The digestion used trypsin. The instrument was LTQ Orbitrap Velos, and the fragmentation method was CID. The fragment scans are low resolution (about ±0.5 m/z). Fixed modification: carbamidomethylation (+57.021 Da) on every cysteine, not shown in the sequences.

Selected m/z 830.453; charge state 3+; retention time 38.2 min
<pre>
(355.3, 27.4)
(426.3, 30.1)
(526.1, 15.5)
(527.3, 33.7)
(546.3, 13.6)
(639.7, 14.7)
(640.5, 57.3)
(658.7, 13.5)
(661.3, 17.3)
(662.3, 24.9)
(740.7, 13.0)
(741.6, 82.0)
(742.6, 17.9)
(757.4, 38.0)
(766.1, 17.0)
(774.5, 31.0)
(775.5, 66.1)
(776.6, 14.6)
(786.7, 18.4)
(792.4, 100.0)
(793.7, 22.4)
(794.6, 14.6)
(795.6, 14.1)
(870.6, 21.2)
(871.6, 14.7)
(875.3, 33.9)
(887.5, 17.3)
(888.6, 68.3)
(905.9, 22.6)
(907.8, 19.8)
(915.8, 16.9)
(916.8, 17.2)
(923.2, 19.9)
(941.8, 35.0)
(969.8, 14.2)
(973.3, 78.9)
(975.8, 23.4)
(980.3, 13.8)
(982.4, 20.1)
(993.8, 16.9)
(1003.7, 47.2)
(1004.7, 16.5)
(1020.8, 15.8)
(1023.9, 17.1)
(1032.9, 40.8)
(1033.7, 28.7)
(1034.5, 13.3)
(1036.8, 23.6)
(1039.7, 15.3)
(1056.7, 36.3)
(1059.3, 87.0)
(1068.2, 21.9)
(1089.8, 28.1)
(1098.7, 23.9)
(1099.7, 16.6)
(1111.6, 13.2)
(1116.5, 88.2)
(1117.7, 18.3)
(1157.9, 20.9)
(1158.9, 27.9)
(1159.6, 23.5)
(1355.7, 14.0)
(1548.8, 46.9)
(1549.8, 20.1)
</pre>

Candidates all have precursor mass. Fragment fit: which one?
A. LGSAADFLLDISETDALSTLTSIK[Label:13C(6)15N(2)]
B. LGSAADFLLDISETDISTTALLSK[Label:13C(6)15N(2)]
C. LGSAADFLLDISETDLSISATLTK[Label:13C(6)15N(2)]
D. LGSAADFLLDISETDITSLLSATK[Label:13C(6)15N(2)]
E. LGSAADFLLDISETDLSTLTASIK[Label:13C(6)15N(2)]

Option E.

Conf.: high, 99%
Fragment ions:
b11 or y21(2+): 1116.5
b21-H2O(2+): 1059.3
y7: 741.6
b19-H2O(2+): 973.3
b9: 888.6
b8: 775.5
y6: 640.5
b10: 1003.7
b15: 1548.8
b20(2+): 1032.9
y10: 1056.7
y9: 941.8
b17(2+): 875.3
y5: 527.3
y4: 426.3
y3: 355.3
b7: 662.3
b11-H2O: 1098.7
y19-H2O(2+): 1036.8
b21(2+): 1068.2
b9-H2O: 870.6
y11: 1157.9
b15 iso1: 1549.8
b19(2+): 982.4
y7 iso1: 742.6
b18-H2O(2+): 916.8
b20-H2O(2+): 1023.9
b15-H2O(2+): 766.1
b11-H2O iso1: 1099.7
b10 iso1: 1004.7
y10-NH3: 1039.7
b9-H2O iso1: 871.6
b8 iso1: 776.6
b22(2+): 1111.6